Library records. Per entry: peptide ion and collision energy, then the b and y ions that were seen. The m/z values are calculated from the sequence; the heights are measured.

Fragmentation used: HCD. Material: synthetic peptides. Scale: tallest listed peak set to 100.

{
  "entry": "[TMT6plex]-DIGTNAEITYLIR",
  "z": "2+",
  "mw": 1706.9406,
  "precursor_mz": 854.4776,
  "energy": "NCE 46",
  "msms": [
  {"mz": 1363.76, "intensity": 6, "ann": "y_12"},
  {"mz": 1250.67, "intensity": 4, "ann": "y_11"},
  {"mz": 1193.65, "intensity": 1, "ann": "y_10"},
  {"mz": 1144.60, "intensity": 3, "ann": "b_9"},
  {"mz": 1092.60, "intensity": 3, "ann": "y_9"},
  {"mz": 1043.56, "intensity": 6, "ann": "b_8"},
  {"mz": 978.56, "intensity": 3, "ann": "y_8"},
  {"mz": 930.47, "intensity": 44, "ann": "b_7"},
  {"mz": 907.52, "intensity": 2, "ann": "y_7"},
  {"mz": 801.43, "intensity": 30, "ann": "b_6"},
  {"mz": 778.48, "intensity": 9, "ann": "y_6"},
  {"mz": 730.39, "intensity": 41, "ann": "b_5"},
  {"mz": 665.40, "intensity": 4, "ann": "y_5"},
  {"mz": 616.35, "intensity": 17, "ann": "b_4"},
  {"mz": 564.35, "intensity": 7, "ann": "y_4"},
  {"mz": 515.30, "intensity": 21, "ann": "b_3"},
  {"mz": 458.28, "intensity": 18, "ann": "b_2"},
  {"mz": 401.29, "intensity": 6, "ann": "y_3"},
  {"mz": 345.20, "intensity": 100, "ann": "b_1"},
  {"mz": 288.20, "intensity": 9, "ann": "y_2"},
  {"mz": 175.12, "intensity": 56, "ann": "y_1"}
]
}

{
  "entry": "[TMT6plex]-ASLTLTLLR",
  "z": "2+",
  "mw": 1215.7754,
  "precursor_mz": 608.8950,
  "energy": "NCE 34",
  "msms": [
  {"mz": 1042.67, "intensity": 24, "ann": "b_8"},
  {"mz": 929.59, "intensity": 38, "ann": "b_7"},
  {"mz": 916.58, "intensity": 35, "ann": "y_8"},
  {"mz": 829.55, "intensity": 10, "ann": "y_7"},
  {"mz": 816.50, "intensity": 55, "ann": "b_6"},
  {"mz": 716.47, "intensity": 21, "ann": "y_6"},
  {"mz": 715.46, "intensity": 32, "ann": "b_5"},
  {"mz": 615.42, "intensity": 6, "ann": "y_5"},
  {"mz": 602.37, "intensity": 31, "ann": "b_4"},
  {"mz": 502.33, "intensity": 9, "ann": "y_4"},
  {"mz": 501.32, "intensity": 14, "ann": "b_3"},
  {"mz": 401.29, "intensity": 5, "ann": "y_3"},
  {"mz": 388.24, "intensity": 18, "ann": "b_2"},
  {"mz": 301.21, "intensity": 36, "ann": "b_1"},
  {"mz": 288.20, "intensity": 7, "ann": "y_2"},
  {"mz": 175.12, "intensity": 100, "ann": "y_1"}
]
}

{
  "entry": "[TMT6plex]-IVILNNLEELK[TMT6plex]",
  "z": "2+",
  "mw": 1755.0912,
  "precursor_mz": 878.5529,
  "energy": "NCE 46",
  "msms": [
  {"mz": 974.57, "intensity": 1, "ann": "y_6"},
  {"mz": 896.58, "intensity": 4, "ann": "b_6"},
  {"mz": 860.53, "intensity": 2, "ann": "y_5"},
  {"mz": 782.53, "intensity": 5, "ann": "b_5"},
  {"mz": 747.45, "intensity": 4, "ann": "y_4"},
  {"mz": 668.49, "intensity": 8, "ann": "b_4"},
  {"mz": 618.40, "intensity": 6, "ann": "y_3"},
  {"mz": 555.41, "intensity": 28, "ann": "b_3"},
  {"mz": 489.36, "intensity": 12, "ann": "y_2"},
  {"mz": 442.32, "intensity": 77, "ann": "b_2"},
  {"mz": 376.28, "intensity": 26, "ann": "y_1"},
  {"mz": 343.25, "intensity": 100, "ann": "b_1"}
]
}

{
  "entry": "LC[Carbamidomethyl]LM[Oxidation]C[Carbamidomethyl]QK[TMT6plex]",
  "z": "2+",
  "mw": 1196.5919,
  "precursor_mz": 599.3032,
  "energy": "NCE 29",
  "msms": [
  {"mz": 924.48, "intensity": 55, "ann": "y_5"},
  {"mz": 811.40, "intensity": 59, "ann": "y_4"},
  {"mz": 664.36, "intensity": 100, "ann": "y_3"},
  {"mz": 542.76, "intensity": 60, "ann": "y_6++"},
  {"mz": 534.24, "intensity": 21, "ann": "b_4"},
  {"mz": 504.33, "intensity": 39, "ann": "y_2"},
  {"mz": 462.75, "intensity": 52, "ann": "y_5++"},
  {"mz": 406.20, "intensity": 32, "ann": "y_4++"},
  {"mz": 387.21, "intensity": 27, "ann": "b_3"},
  {"mz": 376.28, "intensity": 52, "ann": "y_1"},
  {"mz": 274.12, "intensity": 75, "ann": "b_2"}
]
}

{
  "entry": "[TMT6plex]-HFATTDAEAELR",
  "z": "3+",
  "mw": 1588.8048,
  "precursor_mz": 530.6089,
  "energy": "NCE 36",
  "msms": [
  {"mz": 1005.48, "intensity": 8, "ann": "y_9"},
  {"mz": 904.44, "intensity": 17, "ann": "y_8"},
  {"mz": 902.46, "intensity": 5, "ann": "b_6"},
  {"mz": 803.39, "intensity": 34, "ann": "y_7"},
  {"mz": 787.43, "intensity": 1, "ann": "b_5"},
  {"mz": 688.36, "intensity": 45, "ann": "y_6"},
  {"mz": 686.38, "intensity": 9, "ann": "b_4"},
  {"mz": 617.33, "intensity": 32, "ann": "y_5"},
  {"mz": 585.33, "intensity": 38, "ann": "b_3"},
  {"mz": 514.30, "intensity": 37, "ann": "b_2"},
  {"mz": 488.28, "intensity": 44, "ann": "y_4"},
  {"mz": 487.25, "intensity": 3, "ann": "b_7++"},
  {"mz": 451.73, "intensity": 27, "ann": "b_6++"},
  {"mz": 417.25, "intensity": 11, "ann": "y_3"},
  {"mz": 394.22, "intensity": 1, "ann": "b_5++"},
  {"mz": 367.23, "intensity": 100, "ann": "b_1"},
  {"mz": 343.69, "intensity": 12, "ann": "b_4++"},
  {"mz": 293.17, "intensity": 34, "ann": "b_3++"},
  {"mz": 288.20, "intensity": 39, "ann": "y_2"},
  {"mz": 257.65, "intensity": 40, "ann": "b_2++"},
  {"mz": 184.12, "intensity": 4, "ann": "b_1++"},
  {"mz": 175.12, "intensity": 16, "ann": "y_1"}
]
}

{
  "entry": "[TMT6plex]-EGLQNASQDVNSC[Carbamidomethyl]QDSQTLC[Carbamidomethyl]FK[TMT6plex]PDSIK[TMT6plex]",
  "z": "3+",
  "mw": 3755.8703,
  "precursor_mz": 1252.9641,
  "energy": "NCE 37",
  "msms": [
  {"mz": 1565.91, "intensity": 4, "ann": "y_9"},
  {"mz": 1452.83, "intensity": 9, "ann": "y_8"},
  {"mz": 1385.69, "intensity": 8, "ann": "b_11"},
  {"mz": 1293.16, "intensity": 5, "ann": "y_18++"},
  {"mz": 1292.80, "intensity": 6, "ann": "y_7"},
  {"mz": 1271.64, "intensity": 17, "ann": "b_10"},
  {"mz": 1243.62, "intensity": 6, "ann": "y_17++"},
  {"mz": 1186.60, "intensity": 5, "ann": "y_16++"},
  {"mz": 1172.57, "intensity": 46, "ann": "b_9"},
  {"mz": 1145.73, "intensity": 13, "ann": "y_6"},
  {"mz": 1057.55, "intensity": 12, "ann": "b_8"},
  {"mz": 999.04, "intensity": 4, "ann": "y_13++"},
  {"mz": 941.53, "intensity": 30, "ann": "y_12++"},
  {"mz": 929.49, "intensity": 18, "ann": "b_7"},
  {"mz": 898.01, "intensity": 4, "ann": "y_11++"},
  {"mz": 842.46, "intensity": 30, "ann": "b_6"},
  {"mz": 833.98, "intensity": 12, "ann": "y_10++"},
  {"mz": 788.47, "intensity": 100, "ann": "y_5"},
  {"mz": 783.46, "intensity": 14, "ann": "y_9++"},
  {"mz": 771.42, "intensity": 37, "ann": "b_5"},
  {"mz": 726.92, "intensity": 19, "ann": "y_8++"},
  {"mz": 691.42, "intensity": 6, "ann": "y_4"},
  {"mz": 657.38, "intensity": 39, "ann": "b_4"},
  {"mz": 646.90, "intensity": 11, "ann": "y_7++"},
  {"mz": 576.39, "intensity": 83, "ann": "y_3"},
  {"mz": 573.37, "intensity": 7, "ann": "y_6++"},
  {"mz": 529.32, "intensity": 26, "ann": "b_3"},
  {"mz": 489.36, "intensity": 13, "ann": "y_2"},
  {"mz": 416.23, "intensity": 20, "ann": "b_2"},
  {"mz": 376.28, "intensity": 50, "ann": "y_1"},
  {"mz": 359.21, "intensity": 21, "ann": "b_1"}
]
}

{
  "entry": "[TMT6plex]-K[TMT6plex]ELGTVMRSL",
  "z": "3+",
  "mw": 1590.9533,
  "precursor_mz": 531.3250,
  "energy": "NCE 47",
  "msms": [
  {"mz": 1005.54, "intensity": 7, "ann": "y_9"},
  {"mz": 987.62, "intensity": 4, "ann": "b_5"},
  {"mz": 886.58, "intensity": 4, "ann": "b_4"},
  {"mz": 876.50, "intensity": 15, "ann": "y_8"},
  {"mz": 763.41, "intensity": 19, "ann": "y_7"},
  {"mz": 716.47, "intensity": 4, "ann": "b_2"},
  {"mz": 706.39, "intensity": 4, "ann": "y_6"},
  {"mz": 609.37, "intensity": 7, "ann": "b_7++"},
  {"mz": 605.34, "intensity": 7, "ann": "y_5"},
  {"mz": 587.43, "intensity": 4, "ann": "b_1"},
  {"mz": 543.85, "intensity": 29, "ann": "b_6++"},
  {"mz": 506.28, "intensity": 9, "ann": "y_4"},
  {"mz": 494.32, "intensity": 100, "ann": "b_5++"},
  {"mz": 443.79, "intensity": 42, "ann": "b_4++"},
  {"mz": 415.28, "intensity": 17, "ann": "b_3++"},
  {"mz": 375.24, "intensity": 7, "ann": "y_3"},
  {"mz": 358.74, "intensity": 45, "ann": "b_2++"},
  {"mz": 294.22, "intensity": 12, "ann": "b_1++"},
  {"mz": 219.13, "intensity": 13, "ann": "y_2"},
  {"mz": 132.10, "intensity": 18, "ann": "y_1"}
]
}

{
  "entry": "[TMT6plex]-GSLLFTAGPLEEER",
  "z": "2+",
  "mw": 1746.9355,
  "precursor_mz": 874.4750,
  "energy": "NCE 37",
  "msms": [
  {"mz": 1573.83, "intensity": 11, "ann": "b_13"},
  {"mz": 1461.76, "intensity": 10, "ann": "y_13"},
  {"mz": 1444.79, "intensity": 6, "ann": "b_12"},
  {"mz": 1374.73, "intensity": 11, "ann": "y_12"},
  {"mz": 1315.75, "intensity": 7, "ann": "b_11"},
  {"mz": 1261.64, "intensity": 31, "ann": "y_11"},
  {"mz": 1186.70, "intensity": 6, "ann": "b_10"},
  {"mz": 1148.56, "intensity": 51, "ann": "y_10"},
  {"mz": 1073.62, "intensity": 2, "ann": "b_9"},
  {"mz": 1001.49, "intensity": 39, "ann": "y_9"},
  {"mz": 976.57, "intensity": 56, "ann": "b_8"},
  {"mz": 919.55, "intensity": 31, "ann": "b_7"},
  {"mz": 900.44, "intensity": 31, "ann": "y_8"},
  {"mz": 848.51, "intensity": 44, "ann": "b_6"},
  {"mz": 829.41, "intensity": 34, "ann": "y_7"},
  {"mz": 772.38, "intensity": 17, "ann": "y_6"},
  {"mz": 747.46, "intensity": 56, "ann": "b_5"},
  {"mz": 675.33, "intensity": 2, "ann": "y_5"},
  {"mz": 600.39, "intensity": 100, "ann": "b_4"},
  {"mz": 562.25, "intensity": 8, "ann": "y_4"},
  {"mz": 487.31, "intensity": 99, "ann": "b_3"},
  {"mz": 433.20, "intensity": 33, "ann": "y_3"},
  {"mz": 374.22, "intensity": 69, "ann": "b_2"},
  {"mz": 304.16, "intensity": 66, "ann": "y_2"},
  {"mz": 287.19, "intensity": 24, "ann": "b_1"},
  {"mz": 175.12, "intensity": 77, "ann": "y_1"}
]
}

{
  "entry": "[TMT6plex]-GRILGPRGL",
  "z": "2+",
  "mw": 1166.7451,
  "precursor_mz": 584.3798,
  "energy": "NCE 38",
  "msms": [
  {"mz": 823.54, "intensity": 7, "ann": "b_6"},
  {"mz": 726.48, "intensity": 29, "ann": "b_5"},
  {"mz": 725.47, "intensity": 36, "ann": "y_7"},
  {"mz": 669.46, "intensity": 7, "ann": "b_4"},
  {"mz": 612.38, "intensity": 29, "ann": "y_6"},
  {"mz": 518.83, "intensity": 21, "ann": "b_8++"},
  {"mz": 499.30, "intensity": 29, "ann": "y_5"},
  {"mz": 490.32, "intensity": 100, "ann": "b_7++"},
  {"mz": 443.29, "intensity": 43, "ann": "b_2"},
  {"mz": 442.28, "intensity": 14, "ann": "y_4"},
  {"mz": 363.74, "intensity": 7, "ann": "b_5++"},
  {"mz": 287.19, "intensity": 14, "ann": "b_1"},
  {"mz": 189.12, "intensity": 14, "ann": "y_2"}
]
}